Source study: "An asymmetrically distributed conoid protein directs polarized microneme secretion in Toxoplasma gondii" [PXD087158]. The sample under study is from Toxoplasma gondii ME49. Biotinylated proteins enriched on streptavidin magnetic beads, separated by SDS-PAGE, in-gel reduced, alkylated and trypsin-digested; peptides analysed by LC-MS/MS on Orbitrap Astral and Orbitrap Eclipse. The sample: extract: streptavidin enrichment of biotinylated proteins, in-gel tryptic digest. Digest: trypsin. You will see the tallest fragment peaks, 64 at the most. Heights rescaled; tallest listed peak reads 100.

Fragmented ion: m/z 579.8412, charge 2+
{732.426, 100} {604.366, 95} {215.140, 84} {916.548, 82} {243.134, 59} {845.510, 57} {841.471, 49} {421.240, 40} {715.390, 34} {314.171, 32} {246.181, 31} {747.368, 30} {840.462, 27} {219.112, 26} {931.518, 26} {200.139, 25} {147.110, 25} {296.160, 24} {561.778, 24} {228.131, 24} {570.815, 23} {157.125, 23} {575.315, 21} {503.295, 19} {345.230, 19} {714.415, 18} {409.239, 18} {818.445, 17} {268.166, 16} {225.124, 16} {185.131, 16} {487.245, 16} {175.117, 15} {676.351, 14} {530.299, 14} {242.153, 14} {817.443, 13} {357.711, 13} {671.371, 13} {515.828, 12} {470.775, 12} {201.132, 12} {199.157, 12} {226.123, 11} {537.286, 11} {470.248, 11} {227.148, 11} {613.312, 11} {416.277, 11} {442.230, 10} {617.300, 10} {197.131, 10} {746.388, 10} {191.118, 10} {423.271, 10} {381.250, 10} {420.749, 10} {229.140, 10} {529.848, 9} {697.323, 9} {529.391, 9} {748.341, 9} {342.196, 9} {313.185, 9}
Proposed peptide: ELALQTSAVVK 99%
Modified residues: none; Formula: C51H91N13O17; Precursor error: +1.9 ppm; Bonds covered: 5 of 10; Taxon: Toxoplasma gondii; Neutral mass: 1157.668 Da; Residues whose order the peaks leave open: E1-L2, T6-V9, V10-K11
Fragment annotation: [(246.181, "y2 +VK"), (604.366, "y6"), (732.426, "y7 +Q"), (845.510, "y8 +L"), (916.548, "y9 +A"), (243.134, "b2 +EL"), (314.171, "b3 +A"), (714.415, "y7-H2O"), (357.711, "y7-H2O^2+"), (225.124, "b2-H2O"), (296.160, "b3-H2O"), (215.140, "a2"), (313.185, "internal ALQ")]